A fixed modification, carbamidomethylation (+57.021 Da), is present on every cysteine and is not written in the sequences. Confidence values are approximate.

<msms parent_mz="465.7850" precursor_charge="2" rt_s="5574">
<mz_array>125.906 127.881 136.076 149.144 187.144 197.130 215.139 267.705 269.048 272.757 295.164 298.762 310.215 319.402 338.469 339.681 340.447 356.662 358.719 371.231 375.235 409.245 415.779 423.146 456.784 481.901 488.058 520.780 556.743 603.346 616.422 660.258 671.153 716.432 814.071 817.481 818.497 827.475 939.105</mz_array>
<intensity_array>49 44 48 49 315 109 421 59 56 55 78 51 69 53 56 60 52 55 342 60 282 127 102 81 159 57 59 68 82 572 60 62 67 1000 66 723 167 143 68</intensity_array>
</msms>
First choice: LTLK[Succinyl]SIR
Certainty: very likely
Theoretical neutral mass: 929.5546 Da
Error: +0.9 ppm
Source protein: Sphingolipid long chain base-responsive protein PIL1 (PIL1, P53252)
Residues whose order the peaks leave open: S5-R7
Explained peaks: a2+ at 187.144, b2-H2O+ at 197.130, b2+ at 215.139, b3-H2O+ at 310.215, y5++ at 358.719, y3+ at 375.235, y6++ at 409.245, prec-H2O++ at 456.784, y4+ at 603.346, y5+ at 716.432, y6+ at 817.481

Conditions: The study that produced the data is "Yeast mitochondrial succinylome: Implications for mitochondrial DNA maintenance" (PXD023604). The sample was sourced from Saccharomyces cerevisiae. Recorded for this sample: material: mitochondria (mitoplasts); genotype: wild type; extract: anti-succinyllysine enrichment. Protease for the digest: trypsin. Mass spectrometer LTQ Orbitrap Elite, fragmentation HCD.